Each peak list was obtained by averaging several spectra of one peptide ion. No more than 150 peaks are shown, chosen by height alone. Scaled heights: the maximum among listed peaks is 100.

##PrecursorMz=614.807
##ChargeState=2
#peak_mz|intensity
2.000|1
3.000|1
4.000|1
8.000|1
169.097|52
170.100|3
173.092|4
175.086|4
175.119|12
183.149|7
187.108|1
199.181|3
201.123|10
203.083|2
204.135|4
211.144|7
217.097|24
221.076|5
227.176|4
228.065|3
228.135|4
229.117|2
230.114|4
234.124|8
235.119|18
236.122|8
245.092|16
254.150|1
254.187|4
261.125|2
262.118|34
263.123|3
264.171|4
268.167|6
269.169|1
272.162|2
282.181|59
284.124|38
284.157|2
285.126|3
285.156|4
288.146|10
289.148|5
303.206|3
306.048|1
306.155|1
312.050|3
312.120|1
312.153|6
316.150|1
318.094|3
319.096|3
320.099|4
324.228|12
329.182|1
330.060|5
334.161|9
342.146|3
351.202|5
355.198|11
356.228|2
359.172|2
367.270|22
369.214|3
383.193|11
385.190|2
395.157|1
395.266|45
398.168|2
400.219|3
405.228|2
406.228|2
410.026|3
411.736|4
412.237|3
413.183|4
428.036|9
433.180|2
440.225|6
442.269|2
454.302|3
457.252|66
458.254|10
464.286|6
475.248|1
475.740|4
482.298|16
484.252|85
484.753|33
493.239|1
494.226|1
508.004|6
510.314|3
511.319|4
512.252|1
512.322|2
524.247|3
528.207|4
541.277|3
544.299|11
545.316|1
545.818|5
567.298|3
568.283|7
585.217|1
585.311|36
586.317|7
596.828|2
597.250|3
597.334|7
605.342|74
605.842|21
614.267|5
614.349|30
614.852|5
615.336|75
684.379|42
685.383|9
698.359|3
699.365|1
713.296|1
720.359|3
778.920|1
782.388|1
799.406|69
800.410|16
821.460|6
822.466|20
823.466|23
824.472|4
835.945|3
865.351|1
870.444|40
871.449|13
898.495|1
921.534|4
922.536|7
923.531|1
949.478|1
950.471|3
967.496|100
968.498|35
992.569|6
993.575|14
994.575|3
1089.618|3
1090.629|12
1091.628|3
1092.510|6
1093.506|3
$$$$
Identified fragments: 175.119 is y1, 457.252 is y4, 585.311 is y5, 684.379 is y6, 799.406 is y7, 870.444 is y8, 967.496 is y9, 484.252 is y9^2, 541.277 is y10^2, 262.118 is b2, 359.172 is b3, 440.225 is y4-NH3, 568.283 is y5-NH3, 949.478 is y9-H2O, 950.471 is y9-NH3, 475.248 is y9-H2O^2, 475.740 is y9-NH3^2, 245.092 is b2-NH3, 342.146 is b3-NH3, 413.183 is b4-NH3, 528.207 is b5-NH3, 234.124 is a2, 169.097 is internal-PA, 228.135 is internal-VQ, 284.124 is internal-PAD, 383.193 is internal-PADV, 398.168 is internal-NPAD, 170.100 is internal-PA isotope, 263.123 is b2 isotope, 285.126 is internal-PAD isotope, 458.254 is y4 isotope, 484.753 is y9^2 isotope, 586.317 is y5 isotope, 685.383 is y6 isotope, 800.410 is y7 isotope, 871.449 is y8 isotope, 968.498 is y9 isotope
Assignment: FNPADVQPNAR (99%)
PTMs: none; Elemental formula: C53H81N17O17; Bonds covered: 8 of 10; Species: Escherichia coli; Order not shown by the fragments: P8-A10

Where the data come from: The material is from Escherichia coli. Fragmentation mode: HCD.